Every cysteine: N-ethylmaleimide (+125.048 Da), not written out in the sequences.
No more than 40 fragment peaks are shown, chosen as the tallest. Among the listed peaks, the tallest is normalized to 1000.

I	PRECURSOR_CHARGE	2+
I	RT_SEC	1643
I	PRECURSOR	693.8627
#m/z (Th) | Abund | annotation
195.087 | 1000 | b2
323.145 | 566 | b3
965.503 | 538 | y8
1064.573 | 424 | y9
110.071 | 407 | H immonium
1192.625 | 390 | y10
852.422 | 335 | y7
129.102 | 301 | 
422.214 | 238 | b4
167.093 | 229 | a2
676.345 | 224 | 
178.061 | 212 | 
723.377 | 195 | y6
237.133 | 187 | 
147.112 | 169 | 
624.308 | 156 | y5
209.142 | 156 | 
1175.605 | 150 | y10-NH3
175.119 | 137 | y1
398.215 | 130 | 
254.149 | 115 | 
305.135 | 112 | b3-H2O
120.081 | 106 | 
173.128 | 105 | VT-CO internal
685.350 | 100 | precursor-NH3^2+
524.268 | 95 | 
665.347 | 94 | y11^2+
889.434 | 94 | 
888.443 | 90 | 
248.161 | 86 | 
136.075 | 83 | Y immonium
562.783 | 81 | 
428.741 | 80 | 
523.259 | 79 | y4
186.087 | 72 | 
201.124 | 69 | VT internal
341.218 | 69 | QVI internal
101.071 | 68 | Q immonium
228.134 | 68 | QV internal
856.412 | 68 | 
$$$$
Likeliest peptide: GHQVIEVTAYNR
Est. probability: 99%
Next best: -
Mods: none; Error: +4.1 ppm; Backbone bonds with an ion: 9 of 11; Taxon: Rattus norvegicus

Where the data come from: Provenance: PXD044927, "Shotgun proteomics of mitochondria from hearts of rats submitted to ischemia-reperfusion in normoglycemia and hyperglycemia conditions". Species sampled: Rattus norvegicus. Sample conditions: material: cardiac mitochondria; treatment: ex vivo ischemia-reperfusion; medium: hyperglycemic Krebs-Henseleit buffer. Proteins were cut into peptides with trypsin. Tandem mass spectra were obtained on Q Exactive HF.